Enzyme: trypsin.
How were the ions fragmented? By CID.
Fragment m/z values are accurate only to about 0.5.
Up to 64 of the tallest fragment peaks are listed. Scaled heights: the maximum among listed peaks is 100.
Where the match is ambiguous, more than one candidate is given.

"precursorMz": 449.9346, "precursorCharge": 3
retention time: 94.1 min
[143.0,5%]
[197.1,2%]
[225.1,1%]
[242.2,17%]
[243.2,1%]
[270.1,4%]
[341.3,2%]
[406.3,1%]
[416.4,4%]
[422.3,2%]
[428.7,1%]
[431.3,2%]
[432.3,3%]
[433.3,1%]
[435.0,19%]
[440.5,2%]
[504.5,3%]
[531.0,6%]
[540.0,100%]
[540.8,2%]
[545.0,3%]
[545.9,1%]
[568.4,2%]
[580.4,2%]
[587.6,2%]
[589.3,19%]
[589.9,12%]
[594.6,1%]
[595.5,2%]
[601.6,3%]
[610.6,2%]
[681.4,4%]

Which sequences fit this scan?
  [Carbamidomethyl]-LVANLVHHFLK	fairly high

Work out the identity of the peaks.
| m/z | ion |
|---|---|
| 681.4 | y5 |
| 504.5 | y8++ |
| 540.0 | y9++ |
| 589.3 | y10++ |
| 270.1 | b2 |
| 568.4 | b5 |
| 545.0 | b9++ |
| 601.6 | b10++ |
| 143.0 | a1 |
| 242.2 | a2 or y2-H2O |

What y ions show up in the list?
y5, y8, y9 and y10.

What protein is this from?
Formimidoylglutamase (hutG, A6QJH5), residues 301 to 311.

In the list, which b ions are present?
b2, b5, b9 and b10.

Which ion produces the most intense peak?
For m/z 540.0, the assignment is y9++: the last 9 residues (ANLVHHFLK), charge 2+.